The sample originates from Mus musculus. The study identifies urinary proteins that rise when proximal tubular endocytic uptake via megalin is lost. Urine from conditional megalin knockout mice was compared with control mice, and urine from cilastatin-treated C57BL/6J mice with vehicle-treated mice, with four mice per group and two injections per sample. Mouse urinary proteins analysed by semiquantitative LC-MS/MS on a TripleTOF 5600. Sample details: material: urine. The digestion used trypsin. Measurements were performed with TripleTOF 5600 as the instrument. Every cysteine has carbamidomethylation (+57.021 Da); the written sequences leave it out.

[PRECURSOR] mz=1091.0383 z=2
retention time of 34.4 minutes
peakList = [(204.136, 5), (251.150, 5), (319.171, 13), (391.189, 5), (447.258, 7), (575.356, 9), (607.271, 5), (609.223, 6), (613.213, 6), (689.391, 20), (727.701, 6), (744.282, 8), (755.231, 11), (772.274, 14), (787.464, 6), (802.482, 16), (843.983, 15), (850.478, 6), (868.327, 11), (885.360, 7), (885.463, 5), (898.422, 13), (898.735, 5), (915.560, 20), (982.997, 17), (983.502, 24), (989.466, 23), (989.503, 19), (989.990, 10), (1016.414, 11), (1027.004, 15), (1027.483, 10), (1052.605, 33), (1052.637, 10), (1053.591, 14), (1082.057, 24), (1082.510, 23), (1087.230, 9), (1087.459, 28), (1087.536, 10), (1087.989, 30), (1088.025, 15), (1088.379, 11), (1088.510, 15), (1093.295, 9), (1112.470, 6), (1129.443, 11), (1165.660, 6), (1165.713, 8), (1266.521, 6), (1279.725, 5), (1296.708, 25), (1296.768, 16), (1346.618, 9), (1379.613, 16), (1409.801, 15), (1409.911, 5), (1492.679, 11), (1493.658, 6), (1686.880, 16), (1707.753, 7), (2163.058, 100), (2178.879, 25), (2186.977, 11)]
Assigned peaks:
204.14	y2
447.26	y4
575.36	y5
609.22	b5
689.39	y6
744.28	a6
772.27	b6
802.48	y7
843.98	y14²⁺
868.33	b7-NH3
885.36	b7
915.56	y8
989.50	b16²⁺
1016.41	b8
1052.61	y9
1082.06	precursor-H2O²⁺
1112.47	b9-NH3
1165.71	y10
1266.52	b10
1279.73	y11-NH3
1296.77	y11
1379.61	b11
Peptide candidates:
  TDYDNYIMIHLINKKDGK (prob. 99%)
Monoisotopic mass: 2180.0936 Da
Protein match: Major urinary protein 3 (Mup3, P04939)
Organism: Mus musculus
Measured neutral mass: 2180.062 Da
Stretches of unproven order: T1-D4, K15-D16, G17-K18